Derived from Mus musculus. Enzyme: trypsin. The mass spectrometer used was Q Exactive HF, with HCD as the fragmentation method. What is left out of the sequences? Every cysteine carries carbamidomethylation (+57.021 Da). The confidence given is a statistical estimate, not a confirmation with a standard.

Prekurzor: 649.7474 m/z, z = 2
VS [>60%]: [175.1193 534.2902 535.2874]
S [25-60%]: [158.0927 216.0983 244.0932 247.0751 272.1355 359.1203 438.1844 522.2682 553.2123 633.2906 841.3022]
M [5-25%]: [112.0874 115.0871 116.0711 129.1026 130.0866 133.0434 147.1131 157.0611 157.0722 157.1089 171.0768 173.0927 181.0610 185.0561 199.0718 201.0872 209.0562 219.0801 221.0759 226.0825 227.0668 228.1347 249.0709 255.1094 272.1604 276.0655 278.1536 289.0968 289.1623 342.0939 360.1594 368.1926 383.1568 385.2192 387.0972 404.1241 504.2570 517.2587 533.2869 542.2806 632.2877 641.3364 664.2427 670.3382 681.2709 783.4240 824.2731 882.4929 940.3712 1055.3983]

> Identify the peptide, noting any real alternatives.
1. NEDVCQDCMK: almost certain, 99%

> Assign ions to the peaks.
147.1131 y1, 278.1536 y2, 438.1844 y3, 553.2123 y4, 681.2709 y5, 841.3022 y6, 940.3712 y7, 1055.3983 y8, 244.0932 b2, 359.1203 b3, 129.1026 y1-18, 130.0866 y1-17, 664.2427 y5-17, 824.2731 y6-17, 226.0825 b2-18, 227.0668 b2-17, 342.0939 b3-17, 216.0983 a2, 404.1241 int(CQD), 133.0434 immonium C(cam)

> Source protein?
Prosaposin (Psap, Q61207), residues 193 to 202.

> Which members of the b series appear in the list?
b2 and b3.

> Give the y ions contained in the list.
y1, y2, y3, y4, y5, y6, y7 and y8.

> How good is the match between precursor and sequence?
The error is +5.0 ppm relative to the theoretical m/z of 649.7441.